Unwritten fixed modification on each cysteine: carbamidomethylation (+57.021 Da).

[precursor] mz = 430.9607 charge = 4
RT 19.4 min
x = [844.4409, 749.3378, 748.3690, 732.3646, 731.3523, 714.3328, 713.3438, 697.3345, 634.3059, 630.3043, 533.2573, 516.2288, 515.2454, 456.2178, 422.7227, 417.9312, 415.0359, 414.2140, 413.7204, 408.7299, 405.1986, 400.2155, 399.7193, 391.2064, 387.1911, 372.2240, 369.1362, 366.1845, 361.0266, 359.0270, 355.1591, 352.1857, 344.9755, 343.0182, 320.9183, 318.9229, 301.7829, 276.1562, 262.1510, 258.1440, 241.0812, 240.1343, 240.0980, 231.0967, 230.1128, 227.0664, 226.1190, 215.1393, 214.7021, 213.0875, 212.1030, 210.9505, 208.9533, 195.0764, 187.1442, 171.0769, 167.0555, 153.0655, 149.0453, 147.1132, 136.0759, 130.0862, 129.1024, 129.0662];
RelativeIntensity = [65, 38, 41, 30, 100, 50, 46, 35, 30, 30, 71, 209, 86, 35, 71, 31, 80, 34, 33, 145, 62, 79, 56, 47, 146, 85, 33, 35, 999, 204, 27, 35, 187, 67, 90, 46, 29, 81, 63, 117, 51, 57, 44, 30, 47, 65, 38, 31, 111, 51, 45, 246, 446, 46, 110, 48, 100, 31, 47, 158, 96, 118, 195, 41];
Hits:
* KDKEETIQDTQEEK: firm, 99%
PTMs: none
Elemental formula: C70H117N19O31
Error: -1.5 ppm
Intensity explained: 32%
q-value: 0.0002
Protein: Band 4.1-like protein 2 (Epb41l2, O70318)
Location: 164-177
Taxon: Mus musculus
Observed mass: 1719.814 Da
Order taken from the database: K1-K3
Labelled peaks: 147.11 -> y1 +K; 276.16 -> y2 +E; 405.20 -> y3 +E; 533.26 -> y4 +Q; 634.31 -> y5 +T; 749.34 -> y6 +D; 372.22 -> b3 +KDK; 630.30 -> b5 +EE; 731.35 -> b6 +T; 366.18 -> b6^2+; 844.44 -> b7 +I; 422.72 -> b7^2+; 129.10 -> y1-18; 130.09 -> y1-17; 258.14 -> y2-18; 387.19 -> y3-18; 515.25 -> y4-18; 516.23 -> y4-17; 226.12 -> b2-18; 713.34 -> b6-18; 714.33 -> b6-17; 413.72 -> b7-18^2+; 414.21 -> b7-17^2+

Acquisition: Species in the dataset: Bos taurus and Mus musculus. Sample details: material: retina serial section; section number: 4. Proteins were cut into peptides with trypsin. Mass spectrometer: Q Exactive HF. Fragmentation method: HCD.